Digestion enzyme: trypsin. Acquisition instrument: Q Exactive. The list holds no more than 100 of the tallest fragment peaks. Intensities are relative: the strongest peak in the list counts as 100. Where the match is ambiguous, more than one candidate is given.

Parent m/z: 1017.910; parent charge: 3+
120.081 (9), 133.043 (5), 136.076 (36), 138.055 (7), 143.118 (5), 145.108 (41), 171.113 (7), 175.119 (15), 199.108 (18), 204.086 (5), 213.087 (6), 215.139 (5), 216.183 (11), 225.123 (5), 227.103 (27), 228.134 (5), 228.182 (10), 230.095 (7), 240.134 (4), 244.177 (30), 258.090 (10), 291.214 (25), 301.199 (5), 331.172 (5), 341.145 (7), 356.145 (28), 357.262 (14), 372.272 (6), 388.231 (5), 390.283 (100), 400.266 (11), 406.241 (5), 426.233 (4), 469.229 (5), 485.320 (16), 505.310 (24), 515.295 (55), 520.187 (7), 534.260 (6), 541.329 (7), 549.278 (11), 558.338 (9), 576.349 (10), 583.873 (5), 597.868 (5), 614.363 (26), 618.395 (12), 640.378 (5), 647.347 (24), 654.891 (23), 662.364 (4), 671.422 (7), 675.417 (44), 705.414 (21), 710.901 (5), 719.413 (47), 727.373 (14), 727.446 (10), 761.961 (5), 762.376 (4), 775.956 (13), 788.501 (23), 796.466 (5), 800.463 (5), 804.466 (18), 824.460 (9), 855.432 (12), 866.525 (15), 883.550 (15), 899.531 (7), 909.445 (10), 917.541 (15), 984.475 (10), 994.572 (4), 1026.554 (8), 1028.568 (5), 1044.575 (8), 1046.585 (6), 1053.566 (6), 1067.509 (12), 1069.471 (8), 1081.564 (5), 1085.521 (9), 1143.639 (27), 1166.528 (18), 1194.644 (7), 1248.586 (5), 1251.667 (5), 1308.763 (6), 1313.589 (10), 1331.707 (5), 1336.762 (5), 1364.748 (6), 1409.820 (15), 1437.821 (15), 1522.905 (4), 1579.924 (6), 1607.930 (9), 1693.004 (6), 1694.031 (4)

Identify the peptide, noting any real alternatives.
(+144.10)-VIQELRPTLNELGISTPEELGLDK(+144.10)V
Estimated confidence: secure, 99%

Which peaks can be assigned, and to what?
390.283 y2
719.413 b11²⁺
675.417 y5
145.108 whole tag
244.177 b1
356.145 int(PEE)
227.103 int(PE)
1143.639 y9
614.363 b4
505.310 y3
654.891 b10²⁺
788.501 y6
804.466 b13²⁺
199.108 int(PT)
485.320 b3
866.525 b6-NH3
917.541 y7
883.550 b6
1409.820 a11
1437.821 b11
357.262 b2
775.956 b12²⁺
618.395 y4
216.183 a1
727.446 b5
1607.930 b13
558.338 int(GLDK(+144.10))
171.113 int(LG)
541.329 b8²⁺
899.531 y7-H2O
372.272 y2-H2O
1579.924 a13
1046.585 y8
228.134 int(LN)
388.231 int(DK(+144.10))
710.901 b11-NH3²⁺
1028.568 y8-H2O
469.229 int(PEEL)
143.118 int(LG-CO)
597.868 b9²⁺
215.139 int(TL)
1331.707 y11
426.233 int(PTLN)
994.572 b17-H2O²⁺

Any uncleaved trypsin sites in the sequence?
1 skipped, after K24.